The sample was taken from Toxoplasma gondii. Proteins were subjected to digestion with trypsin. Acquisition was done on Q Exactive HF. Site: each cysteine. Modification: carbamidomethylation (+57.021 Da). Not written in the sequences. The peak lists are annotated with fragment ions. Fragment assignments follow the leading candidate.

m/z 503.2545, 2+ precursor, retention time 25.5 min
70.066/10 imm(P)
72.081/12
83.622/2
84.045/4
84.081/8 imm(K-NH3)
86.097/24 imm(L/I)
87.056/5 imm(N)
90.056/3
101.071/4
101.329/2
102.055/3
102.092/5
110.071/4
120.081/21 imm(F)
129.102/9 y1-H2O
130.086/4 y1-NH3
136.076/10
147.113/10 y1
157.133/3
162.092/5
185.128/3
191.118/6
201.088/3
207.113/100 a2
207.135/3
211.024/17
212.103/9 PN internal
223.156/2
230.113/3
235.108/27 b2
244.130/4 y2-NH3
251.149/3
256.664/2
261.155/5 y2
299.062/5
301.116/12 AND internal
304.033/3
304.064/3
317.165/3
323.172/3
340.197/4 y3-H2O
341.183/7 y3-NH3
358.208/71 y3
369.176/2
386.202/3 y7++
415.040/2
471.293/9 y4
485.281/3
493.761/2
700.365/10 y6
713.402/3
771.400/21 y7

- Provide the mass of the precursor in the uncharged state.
  Neutral mass: 1004.494 Da; formula: (m/z − 1.00728) × 2.

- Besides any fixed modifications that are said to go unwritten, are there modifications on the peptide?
  Negative.

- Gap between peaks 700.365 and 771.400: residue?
  Subtraction gives 71.035, which matches the residue mass of alanine (A) (71.037).

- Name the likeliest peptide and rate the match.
    SFANDIPNK | 99%